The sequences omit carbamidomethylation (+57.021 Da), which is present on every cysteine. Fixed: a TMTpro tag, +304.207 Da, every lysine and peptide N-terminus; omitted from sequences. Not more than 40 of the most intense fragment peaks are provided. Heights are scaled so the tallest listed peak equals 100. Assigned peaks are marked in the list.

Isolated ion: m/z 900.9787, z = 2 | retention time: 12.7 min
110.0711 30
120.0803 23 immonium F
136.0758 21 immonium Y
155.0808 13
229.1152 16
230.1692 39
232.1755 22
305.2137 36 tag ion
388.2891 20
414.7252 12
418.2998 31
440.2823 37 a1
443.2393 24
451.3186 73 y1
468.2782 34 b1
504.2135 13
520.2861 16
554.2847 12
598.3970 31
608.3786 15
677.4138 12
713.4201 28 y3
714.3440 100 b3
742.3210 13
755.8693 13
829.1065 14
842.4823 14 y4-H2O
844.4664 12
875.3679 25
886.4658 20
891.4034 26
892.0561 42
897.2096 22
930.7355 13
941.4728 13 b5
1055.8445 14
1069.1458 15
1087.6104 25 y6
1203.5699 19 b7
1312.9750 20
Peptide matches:
  YMDINFDFK | 80%
  YMDVQFDFK | 20%
Precursor neutral mass: 1799.943 Da

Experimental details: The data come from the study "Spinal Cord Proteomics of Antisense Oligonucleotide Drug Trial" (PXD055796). The biological source of the sample is Homo sapiens. Conditions of this sample: run type: fraction series; material: spinal cord tissue; extract: high-pH reversed-phase peptide fraction; fraction: 06. Digestion was done with trypsin. How were the spectra acquired? On Orbitrap Astral, using HCD.